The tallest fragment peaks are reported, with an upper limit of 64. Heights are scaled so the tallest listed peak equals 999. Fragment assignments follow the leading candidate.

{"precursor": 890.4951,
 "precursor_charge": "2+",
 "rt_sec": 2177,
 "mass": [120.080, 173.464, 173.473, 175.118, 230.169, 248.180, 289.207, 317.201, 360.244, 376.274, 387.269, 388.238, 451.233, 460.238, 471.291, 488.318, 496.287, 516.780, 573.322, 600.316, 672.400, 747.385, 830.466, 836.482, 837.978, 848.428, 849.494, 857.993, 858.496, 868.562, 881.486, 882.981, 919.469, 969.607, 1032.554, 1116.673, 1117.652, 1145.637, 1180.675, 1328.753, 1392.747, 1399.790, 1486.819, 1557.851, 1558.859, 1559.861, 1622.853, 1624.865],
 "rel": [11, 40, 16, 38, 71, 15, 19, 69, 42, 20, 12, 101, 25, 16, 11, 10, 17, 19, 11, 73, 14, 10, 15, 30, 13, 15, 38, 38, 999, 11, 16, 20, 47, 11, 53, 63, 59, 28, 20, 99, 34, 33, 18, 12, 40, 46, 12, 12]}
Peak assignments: 175.118 = y1 | 387.269 = y3 | 488.318 = y4 | 1180.675 = y10 | 1392.747 = y12 | 317.201 = b1 | 388.238 = b2 | 600.316 = b4 | 747.385 = b5 | 848.428 = b6 | 919.469 = b7 | 1032.554 = b8 | 1145.637 = b9 | 471.291 = y4-NH3 | 868.562 = y8-CH4SO | 969.607 = y9-CH4SO | 1116.673 = y10-CH4SO | 1328.753 = y12-CH4SO | 1399.790 = y13-CH4SO | 289.207 = a1 | 360.244 = a2 | 858.496 = precursor-CH4SO++ | 881.486 = precursor-H2O++ | 120.080 = imm F | 230.169 = intact tag
Likeliest peptide: (tmt)-SAPDFTALIM(ox)TLVR (almost certain)
Mods: a TMT 6/10/11-plex tag on the N-terminus and oxidation on M10; Molecular formula: C77[13C]4H135N18[15N]O23S; Error: -2.6 ppm; Bond coverage: 11 of 13; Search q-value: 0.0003; Source protein: Uncharacterized protein (CTHT_0017570, G0S2K7); Protein's organism: Chaetomium thermophilum

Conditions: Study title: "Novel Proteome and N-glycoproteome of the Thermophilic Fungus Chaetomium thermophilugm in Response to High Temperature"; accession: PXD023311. The biological material was derived from Thermochaetoides thermophila. Sample conditions: strain: CGMCC 3.17990; material: mycelium; medium: CCM medium; time: 3 days growth; temperature: 30, 50 and 55 °C mixed in one TMT set; fraction: 18. The peptides result from digestion with trypsin. Which instrument and fragmentation? Q Exactive Plus and HCD.